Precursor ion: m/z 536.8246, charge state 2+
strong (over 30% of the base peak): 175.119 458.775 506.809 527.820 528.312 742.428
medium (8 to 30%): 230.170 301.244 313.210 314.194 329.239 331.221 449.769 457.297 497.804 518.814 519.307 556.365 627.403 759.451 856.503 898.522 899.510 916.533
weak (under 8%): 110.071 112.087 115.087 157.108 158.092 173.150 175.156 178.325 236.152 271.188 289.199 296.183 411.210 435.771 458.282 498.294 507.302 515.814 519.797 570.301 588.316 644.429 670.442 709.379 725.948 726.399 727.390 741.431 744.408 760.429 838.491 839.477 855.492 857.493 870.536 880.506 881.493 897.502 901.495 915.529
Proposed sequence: [TMT6plex]-VQVADRR
Match confidence: 98%
Modifications: a TMT 6/10/11-plex tag on the N-terminus | Formula: C42[13C]4H82N15[15N]O13 | Theoretical neutral mass: 1071.6352 Da | Precursor mass error: -0.5 ppm | Share of listed intensity explained: 57% | Cleavages seen: 6 of 6 | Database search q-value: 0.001 | Taxon: Homo sapiens | Measured neutral mass: 1071.635 Da | Stretches of unproven order: none
Annotated peaks:
- 175.12: y1+ +R
- 331.22: y2+ +R
- 744.41: y6+
- 329.24: b1+ +[TMT6plex]-V
- 457.30: b2+ +Q
- 556.37: b3+ +V
- 627.40: b4+ +A
- 742.43: b5+ +D
- 449.77: b6++ +R
- 157.11: y1-H2O+
- 158.09: y1-NH3+
- 313.21: y2-H2O+
- 314.19: y2-NH3+
- 726.40: y6-H2O+
- 727.39: y6-NH3+
- 301.24: a1+
- 527.82: precursor-H2O++
- 528.31: precursor-NH3++
- 112.09: immonium R-NH3
- 230.17: intact tag

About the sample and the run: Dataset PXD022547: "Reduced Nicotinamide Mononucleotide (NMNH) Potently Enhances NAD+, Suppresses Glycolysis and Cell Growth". The material is from Homo sapiens. The sample: material: cultured cells. Digested with trypsin. Instrument and fragmentation method: Orbitrap Fusion Lumos, HCD.